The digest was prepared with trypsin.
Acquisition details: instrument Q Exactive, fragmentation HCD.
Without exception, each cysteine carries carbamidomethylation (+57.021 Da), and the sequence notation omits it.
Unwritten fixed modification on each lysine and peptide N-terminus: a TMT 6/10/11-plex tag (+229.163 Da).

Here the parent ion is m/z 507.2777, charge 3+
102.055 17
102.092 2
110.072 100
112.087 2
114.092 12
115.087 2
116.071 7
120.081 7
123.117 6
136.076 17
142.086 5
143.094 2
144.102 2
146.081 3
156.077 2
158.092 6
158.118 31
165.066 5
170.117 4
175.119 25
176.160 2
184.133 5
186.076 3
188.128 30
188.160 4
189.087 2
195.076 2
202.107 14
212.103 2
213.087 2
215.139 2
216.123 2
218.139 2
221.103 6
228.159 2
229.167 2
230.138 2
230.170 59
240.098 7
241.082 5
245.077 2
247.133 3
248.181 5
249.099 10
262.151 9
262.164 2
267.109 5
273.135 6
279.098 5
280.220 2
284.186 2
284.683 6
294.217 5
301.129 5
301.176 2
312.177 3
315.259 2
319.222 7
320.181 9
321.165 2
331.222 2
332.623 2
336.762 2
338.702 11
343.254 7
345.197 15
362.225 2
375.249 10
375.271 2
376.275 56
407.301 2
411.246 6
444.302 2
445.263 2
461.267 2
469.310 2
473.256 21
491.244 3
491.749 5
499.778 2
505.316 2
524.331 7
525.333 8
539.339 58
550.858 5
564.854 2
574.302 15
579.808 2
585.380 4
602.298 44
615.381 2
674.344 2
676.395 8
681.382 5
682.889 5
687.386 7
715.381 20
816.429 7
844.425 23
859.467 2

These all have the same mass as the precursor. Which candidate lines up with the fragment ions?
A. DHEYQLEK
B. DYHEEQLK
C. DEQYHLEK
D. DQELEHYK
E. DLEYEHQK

D; DQELEHYK. Count the b and y ions that match: 3 for A, 2 for B, 4 for C, 10 for D and 2 for E.

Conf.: confident, 99%
Marked peaks:
376.275,y1 +K
539.339,y2 +Y
676.395,y3 +H
338.702,y3++
345.197,b1 +D
473.256,b2 +Q
602.298,b3 +E
715.381,b4 +L
844.425,b5 +E
491.244,b6++ +H
579.808,y7-NH3++
445.263,a2
574.302,a3
687.386,a4
816.429,a5
249.099,int EH-H2O
267.109,int EH
273.135,int HY-CO
301.129,int HY
102.055,E immonium
110.072,H immonium
136.076,Y immonium
230.170,tag ion